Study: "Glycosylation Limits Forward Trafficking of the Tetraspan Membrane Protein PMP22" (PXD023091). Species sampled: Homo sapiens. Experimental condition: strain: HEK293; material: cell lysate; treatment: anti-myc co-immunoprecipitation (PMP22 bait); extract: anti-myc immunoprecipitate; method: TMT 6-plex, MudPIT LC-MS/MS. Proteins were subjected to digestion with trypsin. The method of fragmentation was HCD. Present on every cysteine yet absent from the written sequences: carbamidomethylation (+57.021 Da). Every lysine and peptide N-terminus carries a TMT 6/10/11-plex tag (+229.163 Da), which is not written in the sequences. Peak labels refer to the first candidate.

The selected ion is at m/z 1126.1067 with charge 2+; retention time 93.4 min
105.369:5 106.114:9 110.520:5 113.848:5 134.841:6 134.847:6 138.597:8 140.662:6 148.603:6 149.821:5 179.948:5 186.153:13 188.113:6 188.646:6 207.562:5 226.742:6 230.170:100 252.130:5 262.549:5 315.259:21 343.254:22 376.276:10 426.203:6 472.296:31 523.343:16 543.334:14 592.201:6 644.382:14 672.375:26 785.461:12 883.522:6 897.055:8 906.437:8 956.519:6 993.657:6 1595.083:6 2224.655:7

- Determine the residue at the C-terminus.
  Lysine, written K.

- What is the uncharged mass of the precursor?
  By the relation M = (m/z − 1.00728) × 2, M is 2250.199 Da.

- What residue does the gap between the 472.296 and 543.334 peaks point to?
  Taking the difference yields 71.038, in agreement with alanine (A), residue mass 71.037.

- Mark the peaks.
  y1 (376.276) | y2 (523.343) | b1 (343.254) | b2 (472.296) | b3 (543.334) | b4 (672.375) | b5 (785.461) | b7 (956.519) | a1 (315.259) | a4 (644.382) | cleaved tag (230.170)

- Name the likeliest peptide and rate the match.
  LEAELGNMQGLVEDFK (prob. 99%)

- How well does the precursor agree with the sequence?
  The expected m/z is 1126.1059, making the error +0.7 ppm.